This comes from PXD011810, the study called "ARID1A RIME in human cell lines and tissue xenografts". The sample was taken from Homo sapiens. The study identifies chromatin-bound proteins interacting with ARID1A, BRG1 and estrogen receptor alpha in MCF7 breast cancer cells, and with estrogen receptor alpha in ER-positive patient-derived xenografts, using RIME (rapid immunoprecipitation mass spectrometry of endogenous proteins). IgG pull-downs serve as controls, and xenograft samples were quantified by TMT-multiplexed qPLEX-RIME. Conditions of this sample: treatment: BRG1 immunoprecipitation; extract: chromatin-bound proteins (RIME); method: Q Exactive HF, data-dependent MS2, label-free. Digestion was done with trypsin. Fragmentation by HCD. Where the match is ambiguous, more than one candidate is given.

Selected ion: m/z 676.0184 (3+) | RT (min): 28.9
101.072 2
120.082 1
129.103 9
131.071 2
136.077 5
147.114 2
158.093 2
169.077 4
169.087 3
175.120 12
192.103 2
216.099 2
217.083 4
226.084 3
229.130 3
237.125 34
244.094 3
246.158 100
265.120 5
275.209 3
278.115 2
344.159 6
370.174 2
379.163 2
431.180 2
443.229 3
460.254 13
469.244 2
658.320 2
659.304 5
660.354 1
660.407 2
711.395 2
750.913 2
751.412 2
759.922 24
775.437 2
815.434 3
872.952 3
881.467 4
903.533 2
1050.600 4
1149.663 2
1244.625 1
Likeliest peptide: TYNEPGSQVFKDANSIKK
Estimated confidence: very high
Also possible: none close
PTMs: none
Chemical formula: C89H140N24O30
Theoretical neutral mass: 2025.0167 Da
Precursor mass error: +8.2 ppm
Matched intensity: 41%
Bond coverage: 11 of 17
Taxon: Homo sapiens
Fragment annotation:
147.114 → y1+
275.209 → y2+
660.407 → y6+
775.437 → y7+
903.533 → y8+
1050.600 → y9+
1149.663 → y10+
711.395 → y13++
759.922 → y14++
881.467 → y16++
265.120 → b2+
379.163 → b3+
129.103 → y1-H2O+
750.913 → y14-H2O++
751.412 → y14-NH3++
815.434 → y15-H2O++
872.952 → y16-NH3++
237.125 → a2+
370.174 → internal PGSQ
469.244 → internal PGSQV
101.072 → imm. Q
120.082 → imm. F
136.077 → imm. Y